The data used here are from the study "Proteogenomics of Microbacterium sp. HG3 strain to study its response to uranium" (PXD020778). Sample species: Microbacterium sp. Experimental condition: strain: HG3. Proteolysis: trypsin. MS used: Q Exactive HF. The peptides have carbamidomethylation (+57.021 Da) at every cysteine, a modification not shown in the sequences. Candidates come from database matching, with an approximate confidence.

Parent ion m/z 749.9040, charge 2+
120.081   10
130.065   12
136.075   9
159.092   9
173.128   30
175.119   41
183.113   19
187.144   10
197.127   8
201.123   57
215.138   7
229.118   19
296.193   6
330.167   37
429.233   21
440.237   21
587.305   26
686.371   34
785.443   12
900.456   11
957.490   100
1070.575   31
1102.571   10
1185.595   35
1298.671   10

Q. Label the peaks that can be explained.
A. 120.081 [immonium F], 173.128 [a(2)], 175.119 [y(1)], 183.113 [b(2)-H2O], 187.144 [internal TL-CO], 197.127 [internal TL-H2O], 201.123 [b(2)], 215.138 [internal TL], 229.118 [internal LD], 296.193 [b(3)-H2O], 330.167 [internal TLD], 429.233 [b(4)], 440.237 [y(4)], 587.305 [y(5)], 686.371 [y(6)], 785.443 [y(7)], 900.456 [y(8)], 957.490 [y(9)], 1070.575 [y(10)], 1185.595 [y(11)], 1298.671 [y(12)]

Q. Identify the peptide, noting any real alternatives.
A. VTLDLGDVVFGAHR, almost certain, 99%

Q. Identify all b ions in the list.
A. b2 and b4.

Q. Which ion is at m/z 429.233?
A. The identity of the m/z 429.233 peak is b(4): the first 4 residues (VTLD), charge 1+.

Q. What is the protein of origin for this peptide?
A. Molecular chaperone DnaJ (dnaJ, A0ACD4BAN5, Microbacterium maritypicum), residues 115 to 128.

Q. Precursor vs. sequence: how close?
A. Calculated m/z: 749.9043; error: -0.4 ppm.